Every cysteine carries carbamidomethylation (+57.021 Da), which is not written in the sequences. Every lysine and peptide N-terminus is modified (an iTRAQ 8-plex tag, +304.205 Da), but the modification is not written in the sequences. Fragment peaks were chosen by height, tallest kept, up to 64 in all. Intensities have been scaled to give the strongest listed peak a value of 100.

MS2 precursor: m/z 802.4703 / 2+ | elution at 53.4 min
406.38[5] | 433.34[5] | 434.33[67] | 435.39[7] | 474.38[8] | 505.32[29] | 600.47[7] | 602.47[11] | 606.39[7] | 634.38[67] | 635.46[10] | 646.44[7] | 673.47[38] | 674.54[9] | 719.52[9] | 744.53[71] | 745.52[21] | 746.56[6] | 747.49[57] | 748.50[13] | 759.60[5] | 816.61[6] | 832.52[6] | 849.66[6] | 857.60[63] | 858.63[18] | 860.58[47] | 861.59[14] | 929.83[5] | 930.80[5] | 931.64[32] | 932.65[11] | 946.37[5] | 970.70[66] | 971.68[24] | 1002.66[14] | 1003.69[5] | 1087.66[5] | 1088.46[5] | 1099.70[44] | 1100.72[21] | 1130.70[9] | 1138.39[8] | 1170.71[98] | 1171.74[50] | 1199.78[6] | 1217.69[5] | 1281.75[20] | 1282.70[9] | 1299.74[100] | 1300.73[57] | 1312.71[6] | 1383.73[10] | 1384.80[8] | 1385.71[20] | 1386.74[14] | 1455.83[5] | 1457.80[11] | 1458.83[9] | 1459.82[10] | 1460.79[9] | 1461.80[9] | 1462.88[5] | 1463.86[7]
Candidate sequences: {"EAELLAAQSLVR": "confident"}
Modified residues: only the fixed ones
Mass error: +0.8 ppm
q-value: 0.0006
Residues the ladder does not order: L10-R12
Annotated peaks:
| m/z | ion |
|---|---|
| 1170.71 | y11 |
| 744.53 | y7 |
| 434.33 | b1 |
| 634.38 | b3 |
| 970.70 | y9 |
| 857.60 | y8 |
| 747.49 | b4 |
| 1171.74 | y11 13C |
| 860.58 | b5 |
| 1099.70 | y10 |
| 673.47 | y6 |
| 931.64 | b6 |
| 505.32 | b2 |
| 971.68 | y9 13C |
| 745.52 | y7 13C |
| 1100.72 | y10 13C |
| 858.63 | y8 13C |
| 861.59 | b5 13C |
| 1002.66 | b7 |
| 748.50 | b4 13C |
| 602.47 | y5 |
| 932.65 | b6 13C |
| 635.46 | b3 13C |
| 1130.70 | b8 |
| 719.52 | a4 |
| 674.54 | y6 13C |
| 474.38 | y4 |
| 606.39 | a3 |
| 435.39 | b1 13C |
| 1199.78 | b9-H2O |
| 1312.71 | b10-H2O |
| 832.52 | a5 |
| 1003.69 | b7 13C |
| 406.38 | a1 |
| 1217.69 | b9 |

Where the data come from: The sample comes from Rattus rattus. Experimental condition: material: INS-1E insulinoma cells; strain: INS-1E. Proteolysis: trypsin. Spectra from LTQ Orbitrap Velos, fragmentation method CID. Low-resolution MS/MS; allow 0.5 m/z on fragment masses.